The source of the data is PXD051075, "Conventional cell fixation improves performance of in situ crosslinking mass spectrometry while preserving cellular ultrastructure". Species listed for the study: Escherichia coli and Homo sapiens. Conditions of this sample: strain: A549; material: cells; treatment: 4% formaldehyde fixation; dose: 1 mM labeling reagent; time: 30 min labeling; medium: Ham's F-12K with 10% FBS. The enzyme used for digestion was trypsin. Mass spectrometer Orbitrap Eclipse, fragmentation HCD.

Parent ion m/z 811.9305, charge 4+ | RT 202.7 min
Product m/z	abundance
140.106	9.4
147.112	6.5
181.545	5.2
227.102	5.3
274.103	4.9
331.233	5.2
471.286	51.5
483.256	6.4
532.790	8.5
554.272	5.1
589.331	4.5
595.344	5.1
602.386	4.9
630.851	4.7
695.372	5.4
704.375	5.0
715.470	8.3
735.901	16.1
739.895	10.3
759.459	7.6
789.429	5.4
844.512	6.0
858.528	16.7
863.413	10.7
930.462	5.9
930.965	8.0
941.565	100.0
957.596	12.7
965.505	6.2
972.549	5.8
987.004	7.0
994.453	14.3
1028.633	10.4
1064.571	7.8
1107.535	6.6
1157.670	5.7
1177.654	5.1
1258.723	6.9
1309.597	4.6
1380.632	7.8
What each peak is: 147.112 is y1 +K, 331.233 is y3 +LA, 735.901 is y13 2+, 930.462 is y16 2+ +EEM, 987.004 is y17 2+ +L, 930.965 is y16 2+ 13C
Peptide: LSTVASTDILATVLEEMPPFPERESSILAK [possible]